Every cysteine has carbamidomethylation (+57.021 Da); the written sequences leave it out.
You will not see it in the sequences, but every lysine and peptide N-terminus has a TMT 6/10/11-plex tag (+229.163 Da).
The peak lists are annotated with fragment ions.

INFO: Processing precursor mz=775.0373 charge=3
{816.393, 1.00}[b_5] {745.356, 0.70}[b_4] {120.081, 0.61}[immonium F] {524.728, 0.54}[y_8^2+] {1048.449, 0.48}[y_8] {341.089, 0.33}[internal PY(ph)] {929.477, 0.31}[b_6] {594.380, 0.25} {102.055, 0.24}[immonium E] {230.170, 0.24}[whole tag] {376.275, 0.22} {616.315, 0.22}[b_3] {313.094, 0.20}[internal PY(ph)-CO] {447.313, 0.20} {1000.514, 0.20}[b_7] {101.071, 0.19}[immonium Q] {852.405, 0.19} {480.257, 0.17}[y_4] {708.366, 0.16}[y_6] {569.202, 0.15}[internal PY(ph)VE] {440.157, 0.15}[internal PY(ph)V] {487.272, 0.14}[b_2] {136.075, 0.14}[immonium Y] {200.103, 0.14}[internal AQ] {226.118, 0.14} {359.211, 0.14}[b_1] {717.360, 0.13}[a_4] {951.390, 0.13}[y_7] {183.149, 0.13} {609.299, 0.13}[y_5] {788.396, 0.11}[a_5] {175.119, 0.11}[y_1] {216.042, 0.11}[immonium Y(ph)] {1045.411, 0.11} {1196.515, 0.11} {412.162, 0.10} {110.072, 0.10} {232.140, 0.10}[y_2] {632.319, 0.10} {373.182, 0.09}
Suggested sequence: EQEEAIAQFPY(ph)VEFTGR (confident, 99%)
Mods: phosphorylation on Y11; Elemental formula: C99[13C]4H153N23[15N]O35P; Explained intensity: 81%; Bond coverage: 14 of 16; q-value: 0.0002; Protein: Transmembrane protein 106C (TMEM106C, Q9BVX2); Location: 30-46; Species: Homo sapiens; Order taken from the database: Q8-F9, F14-T15

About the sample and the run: Sampled organism(s): Homo sapiens. Recorded for this sample: material: epithelial cells; health: HER2-positive breast cancer; extract: phosphotyrosine immunoprecipitation and IMAC phosphopeptide enrichment. The enzyme used for digestion was trypsin. These are HCD spectra acquired on Q Exactive.